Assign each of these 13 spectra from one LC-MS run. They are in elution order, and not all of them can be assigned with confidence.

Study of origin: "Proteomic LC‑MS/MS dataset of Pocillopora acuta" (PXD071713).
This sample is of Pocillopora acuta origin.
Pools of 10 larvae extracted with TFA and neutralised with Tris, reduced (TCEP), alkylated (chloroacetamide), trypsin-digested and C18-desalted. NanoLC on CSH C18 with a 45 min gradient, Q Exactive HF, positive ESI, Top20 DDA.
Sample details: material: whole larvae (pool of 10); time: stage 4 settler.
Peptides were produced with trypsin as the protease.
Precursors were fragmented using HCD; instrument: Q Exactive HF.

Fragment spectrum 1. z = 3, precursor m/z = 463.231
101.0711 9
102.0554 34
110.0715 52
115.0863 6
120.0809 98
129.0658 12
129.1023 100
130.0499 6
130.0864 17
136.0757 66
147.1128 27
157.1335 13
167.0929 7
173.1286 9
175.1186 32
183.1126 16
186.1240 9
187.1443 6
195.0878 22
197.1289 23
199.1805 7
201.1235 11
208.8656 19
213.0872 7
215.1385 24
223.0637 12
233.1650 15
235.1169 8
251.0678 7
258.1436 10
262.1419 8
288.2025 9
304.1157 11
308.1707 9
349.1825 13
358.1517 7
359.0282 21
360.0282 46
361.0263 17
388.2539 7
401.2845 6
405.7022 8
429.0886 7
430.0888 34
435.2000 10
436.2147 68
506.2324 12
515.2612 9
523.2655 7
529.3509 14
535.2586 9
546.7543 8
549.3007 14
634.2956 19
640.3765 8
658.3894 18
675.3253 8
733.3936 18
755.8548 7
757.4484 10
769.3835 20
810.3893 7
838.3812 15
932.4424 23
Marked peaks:
  120.08 Imm-F
  436.21 y4
  136.08 Imm-Y
  110.07 Imm-H
  175.12 y1
  932.44 y8
  769.38 y7
  233.17 a2
  838.38 b7
  549.30 y5
  349.18 y3
  308.17 int(LGH)
  535.26 y9^2
  675.33 b6
  358.15 int(GHY)
  810.39 a7
Proposed peptide: FLGHYGYISSSR picked at isotope +1, probability 99%
Molecular formula: C64H91N17O18 | Order taken from the database: F1-G3

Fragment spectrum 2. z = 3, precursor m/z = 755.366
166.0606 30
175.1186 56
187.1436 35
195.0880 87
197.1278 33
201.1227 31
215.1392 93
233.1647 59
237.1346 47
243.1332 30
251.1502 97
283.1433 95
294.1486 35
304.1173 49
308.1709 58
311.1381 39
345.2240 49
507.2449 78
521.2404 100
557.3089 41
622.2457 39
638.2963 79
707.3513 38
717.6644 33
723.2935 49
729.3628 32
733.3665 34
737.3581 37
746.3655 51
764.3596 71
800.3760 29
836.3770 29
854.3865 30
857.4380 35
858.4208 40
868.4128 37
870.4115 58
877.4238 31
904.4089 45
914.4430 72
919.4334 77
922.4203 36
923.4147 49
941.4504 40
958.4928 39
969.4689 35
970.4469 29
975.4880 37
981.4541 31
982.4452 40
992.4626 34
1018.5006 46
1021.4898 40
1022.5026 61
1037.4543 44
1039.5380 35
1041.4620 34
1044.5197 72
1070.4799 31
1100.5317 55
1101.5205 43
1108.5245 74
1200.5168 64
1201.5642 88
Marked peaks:
  521.24 b9^2
  1108.52 y10
  1044.52 y10-CH4SO
  233.16 a2
  904.41 b8
  858.42 y8-CH4SO
  1021.49 y9
  922.42 y8
  294.15 y2
  733.37 prec-CH4SO^3
  1041.46 b9
  992.46 y18-H2O^2
Proposed peptide: LFDKNNDGHISVEELGEAM[+15.9949]K picked at isotope +2, probability 75%

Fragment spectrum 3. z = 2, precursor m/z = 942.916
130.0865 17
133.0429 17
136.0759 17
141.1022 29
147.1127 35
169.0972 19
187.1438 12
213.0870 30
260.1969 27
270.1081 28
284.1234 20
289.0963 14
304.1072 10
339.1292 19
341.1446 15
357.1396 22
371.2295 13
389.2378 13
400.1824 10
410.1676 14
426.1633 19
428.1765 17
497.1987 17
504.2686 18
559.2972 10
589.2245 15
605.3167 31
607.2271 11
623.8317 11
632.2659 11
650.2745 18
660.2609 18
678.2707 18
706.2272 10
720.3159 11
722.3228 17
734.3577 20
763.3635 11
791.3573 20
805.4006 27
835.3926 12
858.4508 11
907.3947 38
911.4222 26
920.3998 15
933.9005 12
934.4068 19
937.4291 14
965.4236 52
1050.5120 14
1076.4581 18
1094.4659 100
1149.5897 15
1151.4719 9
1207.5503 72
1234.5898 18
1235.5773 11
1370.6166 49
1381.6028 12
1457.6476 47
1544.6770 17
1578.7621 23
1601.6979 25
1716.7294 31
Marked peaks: no ion series assigned
Proposed peptide: unidentified

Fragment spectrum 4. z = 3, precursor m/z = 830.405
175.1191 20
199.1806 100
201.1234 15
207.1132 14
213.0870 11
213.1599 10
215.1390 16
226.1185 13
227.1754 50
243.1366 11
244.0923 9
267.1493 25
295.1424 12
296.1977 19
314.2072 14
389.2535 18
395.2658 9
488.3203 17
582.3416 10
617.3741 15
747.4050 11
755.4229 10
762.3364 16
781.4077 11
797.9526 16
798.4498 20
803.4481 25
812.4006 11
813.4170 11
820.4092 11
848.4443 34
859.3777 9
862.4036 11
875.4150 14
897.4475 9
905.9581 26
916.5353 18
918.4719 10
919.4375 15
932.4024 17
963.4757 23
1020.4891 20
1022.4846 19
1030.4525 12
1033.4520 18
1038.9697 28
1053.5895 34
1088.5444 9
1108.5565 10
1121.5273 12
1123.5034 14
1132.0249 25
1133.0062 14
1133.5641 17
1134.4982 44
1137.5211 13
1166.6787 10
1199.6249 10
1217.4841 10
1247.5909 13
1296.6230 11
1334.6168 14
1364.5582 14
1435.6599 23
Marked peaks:
  199.18 a2
  227.18 b2
  1053.59 y8
  848.44 y14^2
  1038.97 y17^2
  905.96 y15^2
  1132.02 y19^2
  803.45 y6
  963.48 y16^2
  296.20 b3-H2O
  916.54 y7
  389.25 y3
  488.32 y4
  215.14 int(TI)
  201.12 int(IS)
  1123.50 y19-NH3^2
  314.21 b3
  1030.45 y17-NH3^2
  1166.68 y9
  755.42 y12^2
  897.45 y15-NH3^2
  395.27 b4-H2O
Proposed peptide: IISVC[+47.9847]DDGEQNTIHLWEVNKK, probability 90%
Molecular formula: C106H169N29O38S | Order taken from the database: G8-E9, Q10-T12, W16-E17, N19-K21

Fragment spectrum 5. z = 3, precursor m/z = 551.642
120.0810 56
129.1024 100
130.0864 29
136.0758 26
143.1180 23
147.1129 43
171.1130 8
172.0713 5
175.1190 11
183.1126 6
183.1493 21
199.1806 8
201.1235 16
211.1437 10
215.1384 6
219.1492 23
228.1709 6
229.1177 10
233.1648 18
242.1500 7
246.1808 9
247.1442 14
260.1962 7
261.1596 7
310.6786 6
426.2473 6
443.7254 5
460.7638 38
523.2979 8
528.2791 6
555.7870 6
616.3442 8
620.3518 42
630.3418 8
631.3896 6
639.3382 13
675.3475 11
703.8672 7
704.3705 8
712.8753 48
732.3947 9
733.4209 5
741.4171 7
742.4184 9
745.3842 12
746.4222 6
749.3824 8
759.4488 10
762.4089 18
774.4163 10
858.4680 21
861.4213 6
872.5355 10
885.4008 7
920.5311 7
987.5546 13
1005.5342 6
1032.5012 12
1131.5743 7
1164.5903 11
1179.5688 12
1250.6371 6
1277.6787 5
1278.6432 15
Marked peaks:
  129.10 y1-H2O
  120.08 Imm-F
  712.88 y11^2
  147.11 y1
  460.76 y7^2
  130.09 y1-NH3
  762.41 y12^2
  639.34 y10^2
  1164.59 y9
  211.14 b2-NH3
  732.39 b6
  246.18 y2
  630.34 b10^2
  704.37 y11-NH3^2
  703.87 b11^2
  920.53 y7
  228.17 b2
  528.28 int(LREE)
  1277.68 y10
Proposed peptide: KVFIEDLREEFVK picked at isotope +1, probability 99%
Molecular formula: C77H122N18O22 | Order taken from the database: E5-D6, L7-E10

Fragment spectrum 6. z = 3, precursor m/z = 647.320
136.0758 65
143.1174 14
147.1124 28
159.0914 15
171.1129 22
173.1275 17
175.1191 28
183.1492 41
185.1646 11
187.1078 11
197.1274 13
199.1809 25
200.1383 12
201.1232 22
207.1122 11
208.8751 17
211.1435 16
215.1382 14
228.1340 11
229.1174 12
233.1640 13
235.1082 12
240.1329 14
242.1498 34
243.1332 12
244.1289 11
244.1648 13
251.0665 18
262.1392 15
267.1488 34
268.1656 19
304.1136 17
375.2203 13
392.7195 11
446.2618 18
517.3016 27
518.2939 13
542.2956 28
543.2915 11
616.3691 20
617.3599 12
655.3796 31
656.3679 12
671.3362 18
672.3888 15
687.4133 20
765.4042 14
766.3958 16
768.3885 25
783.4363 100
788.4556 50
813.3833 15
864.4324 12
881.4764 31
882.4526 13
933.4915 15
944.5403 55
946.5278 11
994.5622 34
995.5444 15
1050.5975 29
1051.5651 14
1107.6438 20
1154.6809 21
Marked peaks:
  136.08 Imm-Y
  994.56 y8
  267.15 a2
  881.48 y7
  147.11 y1
  768.39 y6
  1107.64 y9
  262.14 y2
  765.40 y13^2
  864.43 y7-NH3
  187.11 y3-NH3^2
  244.13 y2-H2O
Proposed peptide: FFDGDSYIILNTYKDK picked at isotope +1, probability 90%
Molecular formula: C91H131N19O28 | Source protein: Gelsolin-like domain-containing protein (PMEA_00025899, A0AAU9W0B7) | Order taken from the database: F1-D3, G4-Y7, N11-K14

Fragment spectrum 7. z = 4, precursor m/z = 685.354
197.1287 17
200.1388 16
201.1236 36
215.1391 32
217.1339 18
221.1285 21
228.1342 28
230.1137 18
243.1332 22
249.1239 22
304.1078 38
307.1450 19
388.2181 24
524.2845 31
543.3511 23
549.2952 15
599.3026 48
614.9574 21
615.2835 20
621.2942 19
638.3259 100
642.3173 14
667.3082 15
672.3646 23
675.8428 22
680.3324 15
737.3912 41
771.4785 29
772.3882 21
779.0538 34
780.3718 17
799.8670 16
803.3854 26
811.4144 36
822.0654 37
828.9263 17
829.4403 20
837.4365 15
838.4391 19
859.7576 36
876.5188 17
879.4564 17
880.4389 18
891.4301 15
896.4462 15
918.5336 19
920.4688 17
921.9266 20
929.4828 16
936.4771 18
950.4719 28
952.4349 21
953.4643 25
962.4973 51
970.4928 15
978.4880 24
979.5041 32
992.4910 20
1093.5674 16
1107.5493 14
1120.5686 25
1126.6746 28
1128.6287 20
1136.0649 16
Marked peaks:
  638.33 y5
  962.50 b8-H2O
  737.39 y6
  822.07 b20^3
  979.50 y16^2
  524.28 y4
  950.47 b15^2
  953.46 y8
  772.39 b12^2
  992.49 b16-NH3^2
  621.29 y5-NH3
  838.44 y7
  230.11 b2
  780.37 b6
  828.93 b13^2
  920.47 y15-NH3^2
  879.46 y14^2
  970.49 y16-H2O^2
  1107.55 b18^2
Proposed peptide: TQWHNITVFRPYLQDTVNSYVR picked at isotope +1, probability 99%
Molecular formula: C125H185N35O35 | Order taken from the database: T1-Q2, W3-I6, T7-V8, F9-Y12, S19-Y20, V21-R22

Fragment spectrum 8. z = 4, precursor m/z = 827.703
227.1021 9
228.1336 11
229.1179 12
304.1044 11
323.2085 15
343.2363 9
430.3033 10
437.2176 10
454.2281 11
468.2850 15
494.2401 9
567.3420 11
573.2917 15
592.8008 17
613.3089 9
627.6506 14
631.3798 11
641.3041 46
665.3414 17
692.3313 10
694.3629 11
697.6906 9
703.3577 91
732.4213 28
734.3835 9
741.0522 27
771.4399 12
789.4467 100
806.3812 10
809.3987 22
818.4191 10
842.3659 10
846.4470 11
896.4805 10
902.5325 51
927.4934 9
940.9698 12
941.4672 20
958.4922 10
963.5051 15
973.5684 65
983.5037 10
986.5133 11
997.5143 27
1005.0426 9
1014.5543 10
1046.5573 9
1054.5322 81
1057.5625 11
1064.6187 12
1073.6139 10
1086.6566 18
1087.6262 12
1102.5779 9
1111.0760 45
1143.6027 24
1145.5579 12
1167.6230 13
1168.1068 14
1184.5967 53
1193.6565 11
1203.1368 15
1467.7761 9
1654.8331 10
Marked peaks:
  789.45 y8
  703.36 b20^3
  1054.53 b20^2
  973.57 y10
  902.53 y9
  641.30 b6
  1111.08 b21^2
  732.42 y7
  997.51 b19^2
  741.05 b21^3
  941.47 b18^2 isotope
  1086.66 y11
  665.34 b19^3
  1203.14 b23^2
  963.51 b9
  323.21 int(PPK)
  627.65 b18^3
  1167.62 b22^2
  229.12 int(VE)
  940.97 b18^2
  771.44 y8-H2O
  631.38 y6
  454.23 int(PELN)
  228.13 int(LN)
  437.22 b4
  1654.83 b16
  430.30 y4
  613.31 a6
  1467.78 b29^2
  494.24 b5
  227.10 int(PE)
Proposed peptide: AVEHGFPPKPSAIAHDPELNLLAIGTSNGLLK picked at isotope +1, probability 99%
Molecular formula: C150H240N40O44 | Order taken from the database: A1-H4, P7-K9, P10-D16, P17-E18, S27-N28, L30-K32

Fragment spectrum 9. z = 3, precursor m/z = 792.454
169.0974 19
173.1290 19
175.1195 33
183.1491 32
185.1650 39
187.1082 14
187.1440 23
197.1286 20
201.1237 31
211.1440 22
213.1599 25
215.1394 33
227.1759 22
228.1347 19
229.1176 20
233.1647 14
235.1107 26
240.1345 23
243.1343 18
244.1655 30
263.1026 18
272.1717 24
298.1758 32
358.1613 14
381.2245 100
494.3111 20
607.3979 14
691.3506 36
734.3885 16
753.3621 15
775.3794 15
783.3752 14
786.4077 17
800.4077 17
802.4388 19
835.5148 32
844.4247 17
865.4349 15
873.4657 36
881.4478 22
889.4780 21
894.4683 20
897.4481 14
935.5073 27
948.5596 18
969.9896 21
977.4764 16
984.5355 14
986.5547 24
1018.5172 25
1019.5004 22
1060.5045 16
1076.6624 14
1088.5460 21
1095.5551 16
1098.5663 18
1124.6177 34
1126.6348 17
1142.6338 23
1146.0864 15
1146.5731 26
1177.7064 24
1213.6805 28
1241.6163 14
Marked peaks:
  381.22 y3
  215.14 b2
  835.51 y7
  298.18 b3-H2O
  1177.71 y10
  187.14 a2
  197.13 b2-H2O
  494.31 y4
  1098.57 b10
  800.41 b7
  1076.66 y9
  607.40 y5
  984.54 b9
  783.38 b7-NH3
Proposed peptide: ITTIQNELANVTQIEVIIPHK picked at isotope +1, probability 95%
Molecular formula: C106H180N28O33 | Source protein: K Homology domain-containing protein (PMEA_00017153, A0AAU9VSH4) | Order taken from the database: I1-T2, T3-E7, L8-A9, Q13-I14, E15-V16, P19-K21

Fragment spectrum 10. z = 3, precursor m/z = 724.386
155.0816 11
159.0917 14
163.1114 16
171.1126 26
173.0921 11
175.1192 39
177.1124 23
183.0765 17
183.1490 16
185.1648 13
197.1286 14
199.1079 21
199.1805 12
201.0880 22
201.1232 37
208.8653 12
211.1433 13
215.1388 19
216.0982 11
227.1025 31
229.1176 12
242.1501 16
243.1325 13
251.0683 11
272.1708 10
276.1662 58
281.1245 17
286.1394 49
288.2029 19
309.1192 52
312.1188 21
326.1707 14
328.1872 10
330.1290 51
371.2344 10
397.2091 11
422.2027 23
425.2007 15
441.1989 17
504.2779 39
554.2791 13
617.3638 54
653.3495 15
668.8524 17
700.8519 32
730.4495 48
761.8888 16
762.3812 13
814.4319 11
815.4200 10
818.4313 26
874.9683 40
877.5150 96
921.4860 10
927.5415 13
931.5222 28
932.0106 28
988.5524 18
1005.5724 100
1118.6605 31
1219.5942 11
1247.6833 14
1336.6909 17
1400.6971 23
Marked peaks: no ion series assigned
Proposed peptide: unassigned

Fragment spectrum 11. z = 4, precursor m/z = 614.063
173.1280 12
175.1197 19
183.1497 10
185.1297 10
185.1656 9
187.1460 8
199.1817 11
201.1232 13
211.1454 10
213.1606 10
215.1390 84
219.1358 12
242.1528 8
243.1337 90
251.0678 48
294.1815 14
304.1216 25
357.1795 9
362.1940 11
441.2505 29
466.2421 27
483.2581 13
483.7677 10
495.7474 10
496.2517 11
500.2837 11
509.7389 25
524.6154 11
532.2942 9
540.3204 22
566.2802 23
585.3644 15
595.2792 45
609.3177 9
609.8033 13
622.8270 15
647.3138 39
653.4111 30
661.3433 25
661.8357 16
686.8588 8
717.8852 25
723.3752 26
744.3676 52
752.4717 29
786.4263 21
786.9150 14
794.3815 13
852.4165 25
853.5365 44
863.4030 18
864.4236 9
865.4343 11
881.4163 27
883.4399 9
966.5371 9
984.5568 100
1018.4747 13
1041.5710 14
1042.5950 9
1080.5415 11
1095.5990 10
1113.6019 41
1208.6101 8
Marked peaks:
  744.37 b12^2
  595.28 y4
  647.31 b5
  466.24 y3
  881.42 b7
  723.38 y5
  661.34 y10^2
  852.42 y6
  717.89 y11^2
  509.74 b8^2
  566.28 b9^2
  786.43 y12^2
  175.12 y1
  863.40 b7-H2O
  622.83 b10^2
  483.26 y7^2
  794.38 b6
  1018.47 b8
  524.62 y12^3
  362.19 y5^2
  1080.54 y8
  865.43 b14^2
  532.29 b4
  609.32 prec-H2O^4
  357.18 int(LQD)
  1208.61 y9
  686.86 b11^2
Proposed peptide: IRFDDFSHLLQDLEKEYQR picked at isotope +1, probability 99%
Molecular formula: C110H166N30O34 | Source protein: EF-hand domain-containing protein (PMEA_00012634, A0AAU9WVG2) | Order taken from the database: I1-D4, Y17-Q18

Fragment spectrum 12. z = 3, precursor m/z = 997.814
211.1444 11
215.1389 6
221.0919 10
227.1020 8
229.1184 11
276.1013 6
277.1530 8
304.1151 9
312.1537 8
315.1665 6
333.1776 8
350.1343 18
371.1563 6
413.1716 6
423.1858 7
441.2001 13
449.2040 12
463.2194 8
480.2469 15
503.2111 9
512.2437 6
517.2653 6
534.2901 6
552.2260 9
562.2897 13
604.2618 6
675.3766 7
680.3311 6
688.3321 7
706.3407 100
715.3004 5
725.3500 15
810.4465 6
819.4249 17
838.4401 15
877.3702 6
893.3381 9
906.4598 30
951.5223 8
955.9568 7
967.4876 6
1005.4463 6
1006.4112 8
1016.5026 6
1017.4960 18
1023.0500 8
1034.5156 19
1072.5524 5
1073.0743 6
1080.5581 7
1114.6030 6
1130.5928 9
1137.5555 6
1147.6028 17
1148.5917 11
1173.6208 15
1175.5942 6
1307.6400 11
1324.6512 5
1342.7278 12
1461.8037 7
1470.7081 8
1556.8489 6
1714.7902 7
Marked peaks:
  706.34 y6
  906.46 y8
  1034.52 y9
  350.13 b3
  1017.50 y9-NH3
  1147.60 y10
  819.42 y7
  480.25 y4
  838.44 b7
  725.35 b6
  562.29 b5
  441.20 int(EPVD)
  449.20 b4
  1307.64 y11
  211.14 int(LP)
  229.12 int(EV)
  221.09 b2
  1130.59 y10-NH3
  951.52 b8
  333.18 y3
  312.15 int(PVD)
  463.22 y4-NH3
  227.10 int(EP)
  1470.71 y12
  277.15 int(LY)
  955.96 y16^2
  1714.79 y14
  1080.56 b9
  688.33 y6-H2O
  604.26 int(PVDEY)
  315.17 y3-H2O
  1016.50 y9-H2O
  534.29 a5
  810.45 a7
Proposed peptide: GYEVLYLIEPVDEYC[+57.0215]IQSLPEFEGK picked at isotope +1, probability 99%
Molecular formula: C138H204N28O44S | Order taken from the database: G1-Y2, P10-V11, D12-E13, P20-E21, E23-K25

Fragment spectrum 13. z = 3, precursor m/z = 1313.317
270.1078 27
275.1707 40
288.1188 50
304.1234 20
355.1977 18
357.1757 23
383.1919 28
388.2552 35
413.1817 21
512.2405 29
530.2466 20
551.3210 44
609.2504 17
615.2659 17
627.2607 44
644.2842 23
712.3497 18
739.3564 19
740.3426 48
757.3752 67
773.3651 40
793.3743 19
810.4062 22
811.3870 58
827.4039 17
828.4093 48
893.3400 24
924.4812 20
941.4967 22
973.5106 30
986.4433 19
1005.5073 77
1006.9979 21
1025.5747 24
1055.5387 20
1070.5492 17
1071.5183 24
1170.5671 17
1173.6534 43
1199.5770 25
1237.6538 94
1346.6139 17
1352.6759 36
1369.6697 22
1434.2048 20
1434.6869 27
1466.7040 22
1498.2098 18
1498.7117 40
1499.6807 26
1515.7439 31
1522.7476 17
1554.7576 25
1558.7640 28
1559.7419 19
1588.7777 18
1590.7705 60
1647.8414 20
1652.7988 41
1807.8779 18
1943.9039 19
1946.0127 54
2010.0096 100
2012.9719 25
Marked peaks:
  757.38 b7
  1590.77 y28^2
  811.39 b8-NH3
  288.12 b3
  740.34 b7-NH3
  828.41 b8
  627.26 b6-NH3
  551.32 y5
  773.37 int(PFIHYD)
  275.17 y3
  1498.71 y26^2
  388.26 y4
  512.24 b5-H2O
  383.19 b4-H2O
  270.11 b3-H2O
  1199.58 b11
  644.28 b6
  357.18 int(LEN)
  810.41 b8-H2O
  1369.67 y24^2
  941.50 b9
  1434.20 y25^2
  530.25 b5
  1943.90 b18
  739.36 b7-H2O
  1070.55 b10
Proposed peptide: ADTLENLALEEIDQSN[+0.9840]SVPFIHYDPDTLMIYLAGK picked at isotope +1, probability 70% / ADTLENLALEEIDQ[+0.9840]SNSVPFIHYDPDTLMIYLAGK picked at isotope +1, probability 20%